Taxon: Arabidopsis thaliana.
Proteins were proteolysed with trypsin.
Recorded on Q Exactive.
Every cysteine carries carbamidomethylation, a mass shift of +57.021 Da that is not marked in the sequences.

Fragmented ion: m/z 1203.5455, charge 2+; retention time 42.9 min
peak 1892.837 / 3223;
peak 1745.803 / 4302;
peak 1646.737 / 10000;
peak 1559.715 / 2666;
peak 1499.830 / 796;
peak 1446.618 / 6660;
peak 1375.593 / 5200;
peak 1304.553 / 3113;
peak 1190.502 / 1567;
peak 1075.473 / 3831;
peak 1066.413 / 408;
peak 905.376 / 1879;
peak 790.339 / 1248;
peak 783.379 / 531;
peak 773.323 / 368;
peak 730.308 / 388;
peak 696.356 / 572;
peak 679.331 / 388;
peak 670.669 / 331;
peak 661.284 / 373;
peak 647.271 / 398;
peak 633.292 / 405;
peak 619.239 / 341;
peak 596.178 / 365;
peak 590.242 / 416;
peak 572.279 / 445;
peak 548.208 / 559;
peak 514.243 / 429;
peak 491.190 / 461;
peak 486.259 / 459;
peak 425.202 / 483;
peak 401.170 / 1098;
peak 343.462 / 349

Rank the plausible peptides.
GIDDIM(ox)VSLAANDGIDW(diox)FDYK
Confidence: probable, 90%
Close rivals: none found

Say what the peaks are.
425.202 [y3], 572.279 [y4], 790.339 [y5], 905.376 [y6], 1075.473 [y8], 1190.502 [y9], 1304.553 [y10], 1375.593 [y11], 1446.618 [y12], 1559.715 [y13], 1646.737 [y14], 1745.803 [y15], 1892.837 [y16], 401.170 [b4], 514.243 [b5], 661.284 [b6], 773.323 [y5-17], 696.356 [b7-64], 486.259 [a5], 633.292 [a6]